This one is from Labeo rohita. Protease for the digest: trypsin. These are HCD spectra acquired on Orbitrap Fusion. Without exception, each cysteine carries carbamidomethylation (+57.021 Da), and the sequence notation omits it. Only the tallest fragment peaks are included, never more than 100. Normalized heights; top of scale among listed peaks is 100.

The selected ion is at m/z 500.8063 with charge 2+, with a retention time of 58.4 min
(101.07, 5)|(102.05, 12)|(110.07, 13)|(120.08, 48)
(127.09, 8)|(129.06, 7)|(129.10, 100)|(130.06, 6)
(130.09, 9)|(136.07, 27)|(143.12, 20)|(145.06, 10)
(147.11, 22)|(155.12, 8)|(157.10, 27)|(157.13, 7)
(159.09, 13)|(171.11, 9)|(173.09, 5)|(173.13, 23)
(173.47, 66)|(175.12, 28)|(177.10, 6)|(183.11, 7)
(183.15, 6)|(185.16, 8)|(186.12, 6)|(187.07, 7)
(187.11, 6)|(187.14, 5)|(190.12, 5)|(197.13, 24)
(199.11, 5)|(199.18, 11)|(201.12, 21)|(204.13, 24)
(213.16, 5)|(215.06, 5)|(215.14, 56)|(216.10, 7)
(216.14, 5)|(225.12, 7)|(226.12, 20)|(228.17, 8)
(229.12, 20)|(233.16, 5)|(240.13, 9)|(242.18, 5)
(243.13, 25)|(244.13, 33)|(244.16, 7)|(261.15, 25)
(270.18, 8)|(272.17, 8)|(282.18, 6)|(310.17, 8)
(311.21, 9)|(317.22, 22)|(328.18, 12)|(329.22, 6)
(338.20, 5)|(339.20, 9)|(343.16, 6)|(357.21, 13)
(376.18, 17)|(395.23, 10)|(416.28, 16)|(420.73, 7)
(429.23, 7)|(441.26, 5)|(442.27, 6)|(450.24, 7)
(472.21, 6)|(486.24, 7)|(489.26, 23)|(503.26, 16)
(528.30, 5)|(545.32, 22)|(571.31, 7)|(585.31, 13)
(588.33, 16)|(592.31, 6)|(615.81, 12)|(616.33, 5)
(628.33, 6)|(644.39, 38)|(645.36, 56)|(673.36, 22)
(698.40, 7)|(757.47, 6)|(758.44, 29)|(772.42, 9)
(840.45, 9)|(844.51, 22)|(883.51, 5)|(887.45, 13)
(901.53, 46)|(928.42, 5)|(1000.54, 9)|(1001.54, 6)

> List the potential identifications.
VGSLVEVIGK, very high

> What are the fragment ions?
E immonium 102.05, a_2 129.10, y_1-NH3 130.09, y_1 147.11, b_2 157.10, y_2-H2O 186.12, y_2-NH3 187.11, y_2 204.13, b_3-H2O 226.12, b_3 244.13, internal VIG 270.18, internal VEV-H2O 310.17, y_3 317.22, internal VEV 328.18, a_4 329.22, b_4-H2O 339.20, b_4 357.21, y_4 416.28, internal SLVE 429.23, y_5-NH3 528.30, y_5 545.32, b_6 585.31, y_6 644.39, y_7 757.47, y_8 844.51, y_9-H2O 883.51, y_9 901.53

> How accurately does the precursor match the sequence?
Theoretical m/z 500.8055; mass error +1.6 ppm.

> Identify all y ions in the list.
y1, y2, y3, y4, y5, y6, y7, y8 and y9.